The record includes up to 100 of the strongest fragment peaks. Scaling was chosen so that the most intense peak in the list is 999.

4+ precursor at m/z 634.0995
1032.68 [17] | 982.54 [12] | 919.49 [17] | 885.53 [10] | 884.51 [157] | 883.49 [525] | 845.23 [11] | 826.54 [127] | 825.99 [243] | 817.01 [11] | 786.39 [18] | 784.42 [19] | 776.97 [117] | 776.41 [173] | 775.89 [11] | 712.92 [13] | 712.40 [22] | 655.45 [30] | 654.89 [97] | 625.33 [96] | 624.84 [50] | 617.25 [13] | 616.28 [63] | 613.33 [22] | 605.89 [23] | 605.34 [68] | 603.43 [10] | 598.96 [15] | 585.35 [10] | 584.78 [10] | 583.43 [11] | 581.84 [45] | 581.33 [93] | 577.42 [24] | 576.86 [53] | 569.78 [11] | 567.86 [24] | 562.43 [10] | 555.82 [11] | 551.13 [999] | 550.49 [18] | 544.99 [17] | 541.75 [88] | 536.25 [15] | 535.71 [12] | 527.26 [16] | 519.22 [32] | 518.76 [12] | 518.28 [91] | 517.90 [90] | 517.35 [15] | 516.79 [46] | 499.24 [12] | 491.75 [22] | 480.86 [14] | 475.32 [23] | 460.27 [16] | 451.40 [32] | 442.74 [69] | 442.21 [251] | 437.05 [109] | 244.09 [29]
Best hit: [+304.2071]-HQVALSIVGVDQVPGLDYYR
How sure: 99%
PTMs: a TMTpro tag on the N-terminus; Formula: C109[13C]7H182N28[15N]2O33; Calculated monoisotopic mass: 2532.3661 Da; Mass error: +1.1 ppm; Bond coverage: 6 of 19; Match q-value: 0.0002; Observed mass: 2532.369 Da; Order taken from the database: Q2-V8, G9-V10, D11-Q12, P14-L16, D17-R20
Assigned peaks:
616.28,y4
883.49,y7
491.75,y8²⁺
613.33,y10²⁺
442.21,b1
576.86,b8²⁺
654.89,b10²⁺
776.41,b12²⁺
825.99,b13²⁺
617.25,y4 M+1
884.51,y7 M+1

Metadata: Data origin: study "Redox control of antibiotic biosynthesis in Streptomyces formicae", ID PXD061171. The sample under study is from Streptomyces formicae. Sample details: material: whole-cell biomass; medium: SFM agar; time: 5 days growth. The protease here was trypsin. MS instrument: Orbitrap Eclipse | fragmentation: CID. MS2 resolution: low (0.5 m/z tolerance).